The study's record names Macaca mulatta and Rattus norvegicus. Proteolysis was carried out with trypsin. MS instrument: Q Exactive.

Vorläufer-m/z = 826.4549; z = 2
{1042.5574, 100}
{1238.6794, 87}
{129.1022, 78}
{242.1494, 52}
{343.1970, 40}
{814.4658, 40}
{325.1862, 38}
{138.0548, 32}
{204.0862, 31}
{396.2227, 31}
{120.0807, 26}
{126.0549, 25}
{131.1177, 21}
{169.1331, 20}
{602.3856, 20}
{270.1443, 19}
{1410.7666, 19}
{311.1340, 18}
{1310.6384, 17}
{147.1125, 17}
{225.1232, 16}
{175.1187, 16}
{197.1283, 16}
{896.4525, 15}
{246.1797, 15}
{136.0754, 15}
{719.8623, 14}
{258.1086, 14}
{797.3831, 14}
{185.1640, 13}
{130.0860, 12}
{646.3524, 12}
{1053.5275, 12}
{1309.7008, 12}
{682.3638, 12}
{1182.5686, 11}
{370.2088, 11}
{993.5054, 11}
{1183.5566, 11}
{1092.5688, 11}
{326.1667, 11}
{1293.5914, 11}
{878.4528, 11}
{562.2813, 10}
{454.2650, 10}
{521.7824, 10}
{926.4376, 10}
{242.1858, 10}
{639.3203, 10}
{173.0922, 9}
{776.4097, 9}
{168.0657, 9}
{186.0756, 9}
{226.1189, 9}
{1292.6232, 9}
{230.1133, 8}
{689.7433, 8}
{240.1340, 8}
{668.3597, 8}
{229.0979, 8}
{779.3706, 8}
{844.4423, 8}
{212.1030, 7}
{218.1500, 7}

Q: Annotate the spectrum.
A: y1 +K = 147.1125, y2 +V = 246.1797, y5 +LKN(deam) = 602.3856, y7 +PD = 814.4658, y9 +PM = 1042.5574, y9++ = 521.7824, y11 +PV = 1238.6794, y13 +TA = 1410.7666, b2 +LQ = 242.1494, b3 +T = 343.1970, b12++ = 646.3524, y1-H2O = 129.1022, y1-NH3 = 130.0860, b2-NH3 = 225.1232, b3-H2O = 325.1862, b3-NH3 = 326.1667, b4-H2O = 396.2227, int. PV-CO = 169.1331, int. TA = 173.0922, int. PV = 197.1283, int. QT-H2O = 212.1030, int. PM = 229.0979, int. QT = 230.1133, int. LK = 242.1858, int. TAP = 270.1443, int. PDLK = 454.2650, int. PDLKN(deam)V = 668.3597

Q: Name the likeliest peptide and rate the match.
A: LQTAPVPMPDLKN(deam)VK (good)

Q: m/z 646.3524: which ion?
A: The peak at m/z 646.3524 belongs to b12++, i.e. the first 12 residues (LQTAPVPMPDLK), charge 2+.

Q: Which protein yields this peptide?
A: Microtubule-associated protein tau (MAPT, P57786, Macaca mulatta), residues 261 to 275 (not unique: other genes encoding it, 1).

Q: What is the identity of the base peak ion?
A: Peak m/z 1042.5574 -> y9: the last 9 residues (PMPDLKNVK), charge 1+.

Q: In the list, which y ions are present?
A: y1, y2, y5, y7, y9, y11 and y13.